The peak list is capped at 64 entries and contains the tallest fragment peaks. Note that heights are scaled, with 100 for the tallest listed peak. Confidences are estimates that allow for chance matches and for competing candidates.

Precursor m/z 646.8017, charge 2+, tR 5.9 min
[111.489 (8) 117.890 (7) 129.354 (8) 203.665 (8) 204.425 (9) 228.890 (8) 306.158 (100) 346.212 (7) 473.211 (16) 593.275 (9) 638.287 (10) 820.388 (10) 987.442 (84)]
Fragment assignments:
| m/z | ion |
|---|---|
| 306.158 | y2 |
| 593.275 | y5 |
| 820.388 | y7 |
| 473.211 | b4 |
| 987.442 | b9 |
| 638.287 | parent-NH3^2 |
Sequence: SRNDQVATDMR
Reliability: fairly confident
Next best: none
Modifications: none
Protein: Argininosuccinate lyase (argH, A0A4P9C4N4)
Species: Eubacterium maltosivorans
Residues the ladder does not order: S1-D4, Q5-V6, A7-D9, M10-R11

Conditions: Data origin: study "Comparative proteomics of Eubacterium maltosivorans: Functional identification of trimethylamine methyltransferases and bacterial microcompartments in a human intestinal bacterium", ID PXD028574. The sample is from Eubacterium maltosivorans. Digestion enzyme: trypsin. Instrument: Orbitrap Exploris 480; fragmentation: HCD.